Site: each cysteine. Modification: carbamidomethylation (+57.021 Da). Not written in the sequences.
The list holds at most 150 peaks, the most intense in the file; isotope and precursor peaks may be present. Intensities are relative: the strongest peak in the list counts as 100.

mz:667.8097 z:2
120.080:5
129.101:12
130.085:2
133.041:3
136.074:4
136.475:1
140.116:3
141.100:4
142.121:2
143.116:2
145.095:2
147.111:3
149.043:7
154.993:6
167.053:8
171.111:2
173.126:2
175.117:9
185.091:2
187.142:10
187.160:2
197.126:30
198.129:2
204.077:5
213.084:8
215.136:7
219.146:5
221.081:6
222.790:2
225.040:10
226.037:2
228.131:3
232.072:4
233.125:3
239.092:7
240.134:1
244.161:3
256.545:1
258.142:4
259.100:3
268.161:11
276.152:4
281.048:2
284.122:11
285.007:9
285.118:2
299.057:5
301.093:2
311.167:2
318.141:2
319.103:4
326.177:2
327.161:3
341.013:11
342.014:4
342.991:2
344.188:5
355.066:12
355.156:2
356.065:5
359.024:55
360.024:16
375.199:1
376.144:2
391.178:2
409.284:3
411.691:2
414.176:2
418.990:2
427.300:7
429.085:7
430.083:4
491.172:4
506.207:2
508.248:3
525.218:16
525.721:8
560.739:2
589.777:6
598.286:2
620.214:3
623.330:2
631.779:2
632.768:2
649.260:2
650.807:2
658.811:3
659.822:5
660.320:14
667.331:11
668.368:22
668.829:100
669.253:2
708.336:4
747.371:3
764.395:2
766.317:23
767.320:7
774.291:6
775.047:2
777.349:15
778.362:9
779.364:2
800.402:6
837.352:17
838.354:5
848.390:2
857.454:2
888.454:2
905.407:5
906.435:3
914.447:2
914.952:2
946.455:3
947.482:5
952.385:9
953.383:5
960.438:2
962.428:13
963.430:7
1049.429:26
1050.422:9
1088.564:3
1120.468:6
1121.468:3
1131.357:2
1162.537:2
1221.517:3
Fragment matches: 147.111 [y1 +K], 276.152 [y2 +E], 391.178 [y3 +D], 506.207 [y4 +D], 766.317 [y6 +PY], 837.352 [y7 +A], 952.385 [y8 +D], 1049.429 [y9 +P], 525.218 [y9²⁺], 1120.468 [y10 +A], 560.739 [y10²⁺], 1221.517 [y11 +T], 215.136 [b2 +IT], 129.101 [y1-H2O], 130.085 [y1-NH3], 258.142 [y2-H2O], 197.126 [b2-H2O], 268.161 [b3-H2O], 187.142 [a2], 284.122 [APD internal], 355.156 [APDA internal], 376.144 [PYD internal], 491.172 [PYDD internal], 620.214 [PYDDE internal], 136.074 [immonium Y], 198.129 [b2-H2O M+1], 525.721 [y9²⁺ M+1], 767.320 [y6 M+1], 838.354 [y7 M+1], 953.383 [y8 M+1], 1121.468 [y10 M+1]
Matches:
#1 ITAPDAPYDDEK, probability 99%
Modified residues: none; Precursor error: +0.8 ppm; Share of listed intensity explained: 29%; Cleavages seen: 10 of 11; Residues the ladder does not order: P7-Y8

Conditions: Recorded for this sample: organism: Nicotiana benthamiana. Enzyme used for proteolysis: trypsin. Instrument: Orbitrap Exploris 480, HCD.